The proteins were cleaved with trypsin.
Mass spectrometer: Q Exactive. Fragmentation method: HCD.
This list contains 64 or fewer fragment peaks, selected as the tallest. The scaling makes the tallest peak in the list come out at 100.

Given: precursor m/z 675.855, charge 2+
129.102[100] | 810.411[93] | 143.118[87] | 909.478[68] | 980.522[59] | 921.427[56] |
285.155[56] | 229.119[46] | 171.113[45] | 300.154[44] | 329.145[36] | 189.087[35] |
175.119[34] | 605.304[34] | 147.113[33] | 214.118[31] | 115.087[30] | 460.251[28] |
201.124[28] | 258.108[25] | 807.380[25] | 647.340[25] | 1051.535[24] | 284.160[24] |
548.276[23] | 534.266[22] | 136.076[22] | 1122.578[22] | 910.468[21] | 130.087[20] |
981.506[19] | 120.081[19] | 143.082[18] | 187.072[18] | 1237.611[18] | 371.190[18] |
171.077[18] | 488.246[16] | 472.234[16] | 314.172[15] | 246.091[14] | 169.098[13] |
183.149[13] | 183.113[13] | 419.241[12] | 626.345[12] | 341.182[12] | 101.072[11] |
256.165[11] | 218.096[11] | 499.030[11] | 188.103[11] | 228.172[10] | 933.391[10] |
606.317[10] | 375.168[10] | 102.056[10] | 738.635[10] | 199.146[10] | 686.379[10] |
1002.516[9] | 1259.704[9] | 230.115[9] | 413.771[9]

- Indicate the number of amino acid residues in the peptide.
  13 residues long.

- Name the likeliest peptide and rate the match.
  IDAAAVYVNASTR
Est. probability: 0.99
Competing matches: nothing close

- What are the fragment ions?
  136.076 → imm(Y)
175.119 → y1
201.124 → a2
214.118 → int. AAA
229.119 → b2
258.108 → int. DAA
285.155 → int. VNA
300.154 → b3
329.145 → int. DAAA
371.190 → b4
548.276 → y5
647.340 → y6
810.411 → y7
909.478 → y8
980.522 → y9
1051.535 → y10
1122.578 → y11
1237.611 → y12

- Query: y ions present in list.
  y1, y5, y6, y7, y8, y9, y10, y11 and y12.

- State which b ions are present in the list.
  b2, b3 and b4.